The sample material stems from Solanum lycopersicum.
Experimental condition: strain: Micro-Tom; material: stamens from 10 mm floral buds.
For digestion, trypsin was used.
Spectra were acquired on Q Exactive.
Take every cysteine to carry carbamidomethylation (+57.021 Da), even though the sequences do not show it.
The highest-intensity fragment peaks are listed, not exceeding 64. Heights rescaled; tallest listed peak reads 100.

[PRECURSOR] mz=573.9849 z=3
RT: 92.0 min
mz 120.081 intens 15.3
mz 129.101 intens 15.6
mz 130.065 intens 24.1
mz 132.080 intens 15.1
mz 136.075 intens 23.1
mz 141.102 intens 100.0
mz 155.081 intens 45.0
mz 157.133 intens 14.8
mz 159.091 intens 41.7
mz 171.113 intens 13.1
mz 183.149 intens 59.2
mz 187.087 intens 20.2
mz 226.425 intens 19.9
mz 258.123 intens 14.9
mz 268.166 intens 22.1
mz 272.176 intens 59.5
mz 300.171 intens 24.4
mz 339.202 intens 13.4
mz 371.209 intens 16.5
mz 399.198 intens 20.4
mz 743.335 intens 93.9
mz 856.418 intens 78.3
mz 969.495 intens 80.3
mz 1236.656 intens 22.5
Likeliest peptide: LWALGPILLTQDHDK, probability 99%
PTMs: none
Formula: C80H126N20O22
Error: -1.6 ppm
Bond coverage: 7 of 14
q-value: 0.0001
Source protein: Glycosyltransferase N-terminal domain-containing protein (A0A3Q7HCG1)
Position in protein: 223-237
What each peak is: 399.198 y3 +HDK | 743.335 y6 +TQD | 856.418 y7 +L | 969.495 y8 +L | 1236.656 y11 +GPI | 300.171 b2 +LW | 371.209 b3 +A | 129.101 y1-H2O | 272.176 a2 | 155.081 int GP | 171.113 int LG | 258.123 int WA | 268.166 int LGP | 339.202 int ALGP | 159.091 imm W